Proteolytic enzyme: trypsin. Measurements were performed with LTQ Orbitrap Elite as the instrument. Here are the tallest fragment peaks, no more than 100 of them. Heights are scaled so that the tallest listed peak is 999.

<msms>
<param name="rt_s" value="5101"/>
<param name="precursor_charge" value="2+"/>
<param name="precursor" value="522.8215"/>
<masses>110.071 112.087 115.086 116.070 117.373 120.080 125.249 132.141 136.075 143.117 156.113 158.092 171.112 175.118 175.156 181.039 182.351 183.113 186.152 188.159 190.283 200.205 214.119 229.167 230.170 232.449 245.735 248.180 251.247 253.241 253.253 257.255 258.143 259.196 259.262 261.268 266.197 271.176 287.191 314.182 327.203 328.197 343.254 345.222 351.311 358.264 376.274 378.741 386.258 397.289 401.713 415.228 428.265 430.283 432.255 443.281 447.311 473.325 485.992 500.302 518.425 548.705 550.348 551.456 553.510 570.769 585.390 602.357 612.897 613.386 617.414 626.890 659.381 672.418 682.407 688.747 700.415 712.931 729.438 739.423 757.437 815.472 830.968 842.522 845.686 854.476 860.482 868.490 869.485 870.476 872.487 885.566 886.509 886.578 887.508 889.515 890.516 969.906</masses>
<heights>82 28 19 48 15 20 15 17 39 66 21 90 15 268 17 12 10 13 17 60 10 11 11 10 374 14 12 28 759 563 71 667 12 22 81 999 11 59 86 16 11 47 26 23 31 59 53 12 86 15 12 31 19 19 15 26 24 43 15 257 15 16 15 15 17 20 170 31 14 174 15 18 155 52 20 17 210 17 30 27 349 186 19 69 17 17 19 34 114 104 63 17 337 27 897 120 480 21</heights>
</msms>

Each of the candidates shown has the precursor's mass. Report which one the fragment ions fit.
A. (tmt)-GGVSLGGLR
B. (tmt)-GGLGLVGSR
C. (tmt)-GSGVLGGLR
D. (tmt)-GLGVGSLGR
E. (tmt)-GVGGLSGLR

(tmt)-GVGGLSGLR, listed as E. Matched b and y ions stand at 7 for A, 2 for B, 5 for C, 6 for D and 12 for E.

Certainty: 99%
Labelled peaks:
| m/z | ion |
|---|---|
| 230.170 | intact tag |
| 757.437 | b7 |
| 175.118 | y1 |
| 500.302 | b4 |
| 700.415 | b6 |
| 613.386 | b5 |
| 585.390 | a5 |
| 659.381 | y7 |
| 158.092 | y1-NH3 |
| 287.191 | b1 |
| 386.258 | b2 |
| 358.264 | a2 |
| 271.176 | y2-NH3 |
| 672.418 | a6 |
| 328.197 | y3-NH3 |
| 415.228 | y4-NH3 |
| 602.357 | y6 |
| 729.438 | a7 |
| 112.087 | immonium R-NH3 |
| 739.423 | b7-H2O |
| 443.281 | b3 |
| 345.222 | y3 |
| 259.196 | a1 |
| 682.407 | b6-H2O |
| 432.255 | y4 |
| 258.143 | int. GLS |
| 327.203 | int. VGGL |
| 214.119 | int. VGG |